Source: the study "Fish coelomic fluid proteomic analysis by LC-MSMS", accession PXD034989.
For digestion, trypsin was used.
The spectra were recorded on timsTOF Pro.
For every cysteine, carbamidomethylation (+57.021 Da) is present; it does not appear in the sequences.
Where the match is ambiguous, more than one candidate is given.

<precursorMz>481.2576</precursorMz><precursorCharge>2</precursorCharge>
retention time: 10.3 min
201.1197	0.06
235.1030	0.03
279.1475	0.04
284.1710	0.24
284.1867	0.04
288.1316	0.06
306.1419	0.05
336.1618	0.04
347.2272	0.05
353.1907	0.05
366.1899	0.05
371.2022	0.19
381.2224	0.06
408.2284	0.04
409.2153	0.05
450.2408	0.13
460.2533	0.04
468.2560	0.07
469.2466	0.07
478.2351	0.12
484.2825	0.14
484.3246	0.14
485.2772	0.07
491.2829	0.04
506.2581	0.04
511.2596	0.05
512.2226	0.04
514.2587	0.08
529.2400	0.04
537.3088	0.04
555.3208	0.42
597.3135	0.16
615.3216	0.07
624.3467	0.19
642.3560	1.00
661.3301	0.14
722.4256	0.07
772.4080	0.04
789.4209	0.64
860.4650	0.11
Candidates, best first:
  TAFSAISHK: very strong
Mods: none
Formula: C43H68N12O13
Monoisotopic mass: 960.5029 Da
Mass error: -2.3 ppm
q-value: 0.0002
Order not shown by the fragments: H8-K9
Peak assignments:
  284.1710 y2
  288.1316 internal AFS-18
  306.1419 internal AFS
  353.1907 y3-18
  371.2022 y3
  409.2153 internal AISH
  478.2351 b5
  484.2825 y4
  537.3088 y5-18
  555.3208 y5
  624.3467 y6-18
  642.3560 y6
  772.4080 y7-17
  789.4209 y7
  860.4650 y8